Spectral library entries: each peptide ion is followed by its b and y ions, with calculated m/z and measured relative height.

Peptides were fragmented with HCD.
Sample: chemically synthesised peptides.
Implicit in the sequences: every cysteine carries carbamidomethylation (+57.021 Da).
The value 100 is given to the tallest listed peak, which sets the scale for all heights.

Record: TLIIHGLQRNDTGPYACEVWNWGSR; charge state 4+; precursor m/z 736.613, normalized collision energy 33
-----
175.119   12 <y1>;
215.139   24 <b2>;
253.130   1 <y4(2+)>;
262.151   6 <y2>;
319.172   21 <y3>;
328.223   21 <b3>;
403.191   2 <y6(2+)>;
441.307   4 <b4>;
505.252   27 <y4>;
578.366   10 <b5>;
619.295   54 <y5>;
631.354   5 <b11(2+)>;
635.388   4 <b6>;
681.878   5 <b12(2+)>;
710.389   48 <b13(2+)>;
748.472   3 <b7>;
758.915   8 <b14(2+)>;
770.355   1 <y19(3+)>;
789.363   4 <y20(3+)>;
805.374   100 <y6>;
840.447   41 <b15(2+)>;
875.965   32 <b16(2+)>;
904.442   28 <y7>;
955.981   12 <b17(2+)>;
1020.502   24 <b18(2+)>;
1032.631   1 <b9>;
1033.485   14 <y8>;
1070.036   5 <b19(2+)>;
1193.516   5 <y9>;
1261.701   5 <b11>;
1264.553   1 <y10>;
1362.749   1 <b12>;
1419.770   4 <b13>
-----

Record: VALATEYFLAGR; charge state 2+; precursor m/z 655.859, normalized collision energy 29
-----
171.113   61 <b2>;
175.119   3 <y1>;
232.140   14 <y2>;
284.197   57 <b3>;
303.178   19 <y3>;
355.234   16 <b4>;
363.700   1 <y6(2+)>;
416.262   17 <y4>;
428.222   1 <y7(2+)>;
456.282   3 <b5>;
478.745   7 <y8(2+)>;
514.264   2 <y9(2+)>;
563.330   32 <y5>;
570.806   6 <y10(2+)>;
585.324   3 <b6>;
606.325   1 <y11(2+)>;
726.393   57 <y6>;
748.388   2 <b7>;
855.436   44 <y7>;
895.456   2 <b8>;
956.484   100 <y8>;
1008.540   1 <b9>;
1027.521   76 <y9>;
1079.577   1 <b10>;
1140.605   29 <y10>;
1211.642   8 <y11>
-----

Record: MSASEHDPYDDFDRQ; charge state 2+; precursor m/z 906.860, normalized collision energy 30
-----
147.076   2 <y1>;
219.080   6 <b2>;
290.117   3 <b3>;
303.178   20 <y2>;
377.149   4 <b4>;
418.204   2 <y3>;
506.192   4 <b5>;
565.273   20 <y4>;
643.250   16 <b6>;
654.268   17 <y10(2+)>;
680.300   19 <y5>;
718.789   3 <y11(2+)>;
758.277   45 <b7>;
762.305   7 <y12(2+)>;
795.327   6 <y6>;
797.824   12 <y13(2+)>;
833.826   4 <b14(2+)>;
841.340   11 <y14(2+)>;
958.390   4 <y7>;
1018.393   1 <b9>;
1055.443   100 <y8>;
1133.420   5 <b10>;
1170.470   22 <y9>;
1248.447   4 <b11>;
1307.529   11 <y10>;
1510.543   2 <b13>;
1523.603   2 <y12>
-----

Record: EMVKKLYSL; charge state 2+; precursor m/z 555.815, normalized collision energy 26
-----
132.102   21 <y1>;
219.134   100 <y2>;
261.090   73 <b2>;
360.159   17 <b3>;
376.239   8 <y6(2+)>;
382.197   20 <y3>;
425.773   53 <y7(2+)>;
446.752   4 <b7(2+)>;
490.268   59 <b8(2+)>;
491.294   63 <y8(2+)>;
495.281   4 <y4>;
616.349   9 <b5>;
623.376   44 <y5>;
729.433   26 <b6>;
751.471   100 <y6>;
850.540   99 <y7>;
892.496   47 <b7>;
979.528   11 <b8>
-----

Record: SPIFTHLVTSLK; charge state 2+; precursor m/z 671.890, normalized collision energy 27
-----
147.113   27 <y1>;
185.092   39 <b2>;
260.197   11 <y2>;
298.176   57 <b3>;
347.229   15 <y3>;
399.248   5 <y7(2+)>;
445.245   30 <b4>;
448.277   29 <y4>;
449.771   7 <y8(2+)>;
498.779   2 <b9(2+)>;
523.306   34 <y9(2+)>;
542.295   3 <b10(2+)>;
546.292   15 <b5>;
547.345   21 <y5>;
579.848   52 <y10(2+)>;
598.837   1 <b11(2+)>;
628.374   65 <y11(2+)>;
660.429   26 <y6>;
683.351   10 <b6>;
796.435   15 <b7>;
797.488   53 <y7>;
895.504   20 <b8>;
898.536   84 <y8>;
996.551   9 <b9>;
1045.604   100 <y9>;
1083.583   6 <b10>;
1158.688   30 <y10>;
1196.667   6 <b11>
-----

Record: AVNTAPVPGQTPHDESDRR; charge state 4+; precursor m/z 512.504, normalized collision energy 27
-----
166.114   2 <y2(2+)>;
171.113   7 <b2>;
175.119   1 <y1>;
267.143   1 <y4(2+)>;
285.156   3 <b3>;
331.220   2 <y2>;
331.664   1 <y5(2+)>;
386.203   3 <b4>;
457.241   7 <b5>;
465.552   50 <y12(3+)>;
498.575   1 <y13(3+)>;
506.234   5 <y8(2+)>;
530.925   7 <y14(3+)>;
533.279   1 <y4>;
554.293   3 <b6>;
554.605   4 <y15(3+)>;
556.758   2 <y9(2+)>;
620.787   2 <y10(2+)>;
649.298   8 <y11(2+)>;
653.362   1 <b7>;
662.322   2 <y5>;
697.824   100 <y12(2+)>;
747.358   2 <y13(2+)>;
795.885   25 <y14(2+)>;
831.403   4 <y15(2+)>
-----

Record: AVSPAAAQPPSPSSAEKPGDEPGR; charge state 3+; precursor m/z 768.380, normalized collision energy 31
-----
171.113   6 <b2>;
175.119   2 <y1>;
258.145   3 <b3>;
329.193   7 <y3>;
355.198   1 <b4>;
364.172   1 <y7(2+)>;
426.235   1 <b5>;
428.220   1 <y8(2+)>;
458.236   8 <y4>;
497.272   3 <b6>;
528.259   1 <y10(2+)>;
568.309   3 <b7>;
630.284   1 <y6>;
663.818   4 <y13(2+)>;
696.367   3 <b8>;
707.334   3 <y14(2+)>;
727.337   11 <y7>;
755.860   9 <y15(2+)>;
804.387   100 <y16(2+)>;
855.432   2 <y8>;
868.416   2 <y17(2+)>;
903.935   4 <y18(2+)>;
923.453   3 <b20(2+)>;
939.453   4 <y19(2+)>;
974.972   1 <y20(2+)>;
984.474   1 <y9>;
1023.498   3 <y21(2+)>;
1067.014   1 <y22(2+)>;
1326.628   3 <y13>;
1413.661   1 <y14>;
1510.713   2 <y15>;
1607.766   2 <y16>
-----

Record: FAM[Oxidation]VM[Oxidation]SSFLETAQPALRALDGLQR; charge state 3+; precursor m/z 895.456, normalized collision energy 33
-----
175.119   18 <y1>;
219.113   45 <b2>;
366.148   79 <b3>;
465.217   16 <b4>;
473.283   98 <y4>;
605.357   22 <y11(2+)>;
612.252   9 <b5>;
669.386   7 <y12(2+)>;
704.905   12 <y13(2+)>;
755.428   44 <y14(2+)>;
819.950   39 <y15(2+)>;
876.492   51 <y16(2+)>;
950.026   60 <y17(2+)>;
993.542   56 <y18(2+)>;
1037.058   100 <y19(2+)>;
1110.576   65 <y20(2+)>;
1160.110   34 <y21(2+)>
-----